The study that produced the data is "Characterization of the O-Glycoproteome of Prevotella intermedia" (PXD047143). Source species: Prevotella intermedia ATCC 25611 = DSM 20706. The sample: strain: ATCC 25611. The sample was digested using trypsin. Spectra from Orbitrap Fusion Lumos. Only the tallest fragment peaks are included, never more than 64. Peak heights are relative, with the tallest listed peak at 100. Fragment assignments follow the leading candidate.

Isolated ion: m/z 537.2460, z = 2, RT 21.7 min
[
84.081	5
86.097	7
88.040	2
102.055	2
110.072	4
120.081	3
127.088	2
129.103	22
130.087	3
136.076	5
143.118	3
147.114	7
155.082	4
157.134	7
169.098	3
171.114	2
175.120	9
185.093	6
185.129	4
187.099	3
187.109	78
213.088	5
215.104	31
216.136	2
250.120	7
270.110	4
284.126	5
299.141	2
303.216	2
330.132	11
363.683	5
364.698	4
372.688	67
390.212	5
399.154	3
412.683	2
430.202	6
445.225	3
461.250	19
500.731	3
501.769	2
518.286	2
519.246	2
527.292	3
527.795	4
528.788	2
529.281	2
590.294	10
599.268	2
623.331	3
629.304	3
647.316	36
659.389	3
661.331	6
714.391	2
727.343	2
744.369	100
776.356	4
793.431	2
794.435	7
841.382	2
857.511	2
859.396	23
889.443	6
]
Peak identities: 175.120 y1 +R; 390.212 y3 +TN; 461.250 y4 +A; 590.294 y5 +E; 647.316 y6 +G; 744.369 y7 +P; 372.688 y7(2+); 859.396 y8 +D; 430.202 y8(2+); 215.104 b2 +DV; 330.132 b3 +D; 629.304 y6-H2O; 727.343 y7-NH3; 363.683 y7-H2O(2+); 841.382 y8-H2O; 88.040 a1; 187.109 a2; 127.088 internal PG-CO; 155.082 internal PG; 185.093 internal DP-CO; 213.088 internal DP; 270.110 internal DPG; 284.126 internal PGE; 399.154 internal DPGE; 102.055 imm(E)
Candidate peptides:
1. DVDPGEATNR (very strong)
PTMs: none; Chemical formula: C42H68N14O19; Calculated mass: 1072.4785 Da; Bonds covered: 7 of 9; Precursor neutral mass: 1072.477 Da; Cleavage: one end was not made by the enzyme